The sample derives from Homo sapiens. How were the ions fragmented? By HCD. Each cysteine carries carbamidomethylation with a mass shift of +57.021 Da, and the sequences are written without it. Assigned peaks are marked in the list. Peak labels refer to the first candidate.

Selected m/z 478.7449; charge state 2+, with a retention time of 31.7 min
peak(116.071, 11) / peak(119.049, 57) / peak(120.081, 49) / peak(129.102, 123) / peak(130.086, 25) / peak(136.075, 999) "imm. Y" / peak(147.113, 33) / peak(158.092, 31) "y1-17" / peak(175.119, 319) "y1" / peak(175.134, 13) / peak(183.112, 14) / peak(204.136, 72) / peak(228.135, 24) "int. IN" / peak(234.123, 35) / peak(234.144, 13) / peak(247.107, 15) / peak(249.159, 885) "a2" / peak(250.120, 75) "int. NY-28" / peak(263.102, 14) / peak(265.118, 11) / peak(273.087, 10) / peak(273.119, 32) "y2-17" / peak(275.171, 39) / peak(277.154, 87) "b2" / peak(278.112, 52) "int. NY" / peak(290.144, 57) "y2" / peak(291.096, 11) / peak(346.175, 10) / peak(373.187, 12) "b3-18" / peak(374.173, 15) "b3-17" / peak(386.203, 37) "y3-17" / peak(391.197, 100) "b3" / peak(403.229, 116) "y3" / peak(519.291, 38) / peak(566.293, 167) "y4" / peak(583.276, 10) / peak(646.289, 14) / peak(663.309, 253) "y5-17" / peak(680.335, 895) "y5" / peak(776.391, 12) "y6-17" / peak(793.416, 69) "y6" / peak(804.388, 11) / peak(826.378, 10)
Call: YINYLDR
Confidence: firm, 99%
Formula: C44H65N11O13
Mass error: -1.1 ppm
Matched intensity: 87%
Bonds covered: 6 of 6
Protein match: WD repeat-containing protein 1 (WDR1, O75083)
Location: 300-306
Organism: Homo sapiens
Observed mass: 955.475 Da